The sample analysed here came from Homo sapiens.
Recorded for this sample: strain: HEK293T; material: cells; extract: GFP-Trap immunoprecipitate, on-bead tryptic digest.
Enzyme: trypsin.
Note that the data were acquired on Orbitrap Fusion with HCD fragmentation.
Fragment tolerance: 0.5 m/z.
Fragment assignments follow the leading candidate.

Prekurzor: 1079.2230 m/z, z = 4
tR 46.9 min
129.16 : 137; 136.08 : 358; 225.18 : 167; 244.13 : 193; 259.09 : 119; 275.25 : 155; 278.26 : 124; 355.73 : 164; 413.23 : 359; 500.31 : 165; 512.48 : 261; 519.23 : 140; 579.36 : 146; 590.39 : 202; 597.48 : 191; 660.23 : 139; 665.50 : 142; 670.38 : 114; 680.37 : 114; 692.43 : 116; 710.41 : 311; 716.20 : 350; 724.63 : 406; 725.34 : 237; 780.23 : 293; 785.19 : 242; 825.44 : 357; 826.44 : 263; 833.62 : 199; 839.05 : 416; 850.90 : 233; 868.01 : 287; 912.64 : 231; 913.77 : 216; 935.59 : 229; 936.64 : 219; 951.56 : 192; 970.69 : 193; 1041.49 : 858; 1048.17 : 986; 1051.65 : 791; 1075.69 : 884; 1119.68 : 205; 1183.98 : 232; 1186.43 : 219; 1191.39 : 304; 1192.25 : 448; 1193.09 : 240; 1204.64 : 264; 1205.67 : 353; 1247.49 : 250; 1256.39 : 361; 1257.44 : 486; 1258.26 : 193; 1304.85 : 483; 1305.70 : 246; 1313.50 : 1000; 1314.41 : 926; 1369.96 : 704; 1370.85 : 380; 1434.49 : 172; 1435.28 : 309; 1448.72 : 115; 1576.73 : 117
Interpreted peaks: y23++ = 1313.50, b10 = 1041.49, y24++ = 1369.96, b13++ = 724.63, y22++ = 1256.39, b4 = 413.23, imm Y = 136.08, b8 = 825.44, b7 = 710.41, y21++ = 1191.39, y15++ = 868.01, b11 = 1204.64, y8 = 935.59, y10 = 1119.68, y5 = 590.39, y25++ = 1434.49, b2 = 225.18, b7++ = 355.73, y2 = 275.25, b6-H2O = 579.36, y1-H2O = 129.16, b14 = 1576.73, b7-H2O = 692.43
First choice: HSTSPSLDSEYNEELNEDDSQSDEKDQDAIETDAMIKK (prob. 99%)
PTMs: none; Chemical formula: C175H273N47O78S; Mass error: +1.6 ppm; Source protein: Replication factor C subunit 1 (RFC1, P35251); Protein's organism: Homo sapiens; Observed mass: 4312.863 Da; Residues the ladder does not order: H1-S2, T3-S4, P5-L7, S9-E10, N12-E13, D18-D23, E24-D28, A29-I30, E31-D33, A34-I36